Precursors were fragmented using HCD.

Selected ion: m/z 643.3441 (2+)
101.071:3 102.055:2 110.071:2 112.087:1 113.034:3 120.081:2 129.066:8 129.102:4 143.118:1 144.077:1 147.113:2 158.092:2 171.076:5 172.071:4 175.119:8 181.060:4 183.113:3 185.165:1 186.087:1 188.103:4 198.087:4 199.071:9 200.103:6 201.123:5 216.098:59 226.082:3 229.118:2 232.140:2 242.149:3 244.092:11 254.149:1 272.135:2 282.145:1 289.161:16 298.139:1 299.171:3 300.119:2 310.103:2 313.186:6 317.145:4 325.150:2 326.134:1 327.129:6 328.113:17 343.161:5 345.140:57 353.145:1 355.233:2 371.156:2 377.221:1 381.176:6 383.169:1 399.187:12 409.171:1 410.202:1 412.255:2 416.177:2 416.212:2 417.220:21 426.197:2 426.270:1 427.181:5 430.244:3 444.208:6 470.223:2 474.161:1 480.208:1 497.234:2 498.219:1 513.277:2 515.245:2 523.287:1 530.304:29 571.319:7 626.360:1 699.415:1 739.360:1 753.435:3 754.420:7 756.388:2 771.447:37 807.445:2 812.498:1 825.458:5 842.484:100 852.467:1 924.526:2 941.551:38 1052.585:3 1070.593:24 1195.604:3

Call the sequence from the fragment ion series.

The 2+ precursor at m/z 643.3441 corresponds to a neutral mass of 1284.674 Da.

y fragments, read from the C-terminus, starting with one water and one proton (19.018):
y1 175.119: +156.101 = R
y2 232.140: +57.021 = G
y3 289.161: +57.021 = G
y4 417.220: +128.059 = Q
y5 530.304: +113.084 = L/I
y7 771.447: +241.143 = a gap that fits L/I + Q (order open)
y8 842.484: +71.037 = A
y9 941.551: +99.067 = V
y10 1070.593: +129.042 = E
What is left from the last y ion to MH+: 215.09 = a gap that fits N + T, or Q + S (order open)

b ladder, starting at 1.007 for a proton, read from the N-terminus:
b2 216.098: +215.091 = a gap that fits N + T, or Q + S (order open)
b3 345.140: +129.042 = E
b4 444.208: +99.068 = V
b5 515.245: +71.037 = A
b7 756.388: +241.143 = a gap that fits L/I + Q (order open)

Together the steps give {215.091}EVA{241.143}LQGGR, with each open stretch written as its mass. L stands for leucine or isoleucine, which have the same mass.

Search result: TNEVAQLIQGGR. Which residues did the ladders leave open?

215.091 = TN (calculated 215.091)
241.143 = QL (calculated 241.143)
The whole peptide comes to 1284.679 Da, against 1284.674 measured.

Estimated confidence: 99%
Fragment assignments: [(175.119, "y1+ +R"), (232.140, "y2+ +G"), (289.161, "y3+ +G"), (417.220, "y4+ +Q"), (530.304, "y5+ +I"), (771.447, "y7+ +QL"), (842.484, "y8+ +A"), (941.551, "y9+ +V"), (1070.593, "y10+ +E"), (216.098, "b2+ +TN"), (345.140, "b3+ +E"), (444.208, "b4+ +V"), (515.245, "b5+ +A"), (756.388, "b7+ +QL"), (158.092, "y1-NH3+"), (272.135, "y3-NH3+"), (513.277, "y5-NH3+"), (626.360, "y6-NH3+"), (754.420, "y7-NH3+"), (825.458, "y8-NH3+"), (924.526, "y9-NH3+"), (1052.585, "y10-H2O+"), (198.087, "b2-H2O+"), (199.071, "b2-NH3+"), (327.129, "b3-H2O+"), (328.113, "b3-NH3+"), (426.197, "b4-H2O+"), (427.181, "b4-NH3+"), (497.234, "b5-H2O+"), (498.219, "b5-NH3+"), (739.360, "b7-NH3+"), (188.103, "a2+"), (317.145, "a3+"), (416.212, "a4+"), (186.087, "int(QG)"), (200.103, "int(AQ)"), (201.123, "int(EV-CO)"), (226.082, "int(NE-H2O)"), (229.118, "int(EV)"), (242.149, "int(QL)"), (244.092, "int(NE)"), (299.171, "int(VAQ)"), (313.186, "int(AQL)"), (325.150, "int(NEV-H2O)"), (343.161, "int(NEV)"), (355.233, "int(QLI)"), (412.255, "int(VAQL)"), (426.270, "int(AQLI)"), (101.071, "Imm-Q"), (102.055, "Imm-E"), (112.087, "Imm-R-NH3")]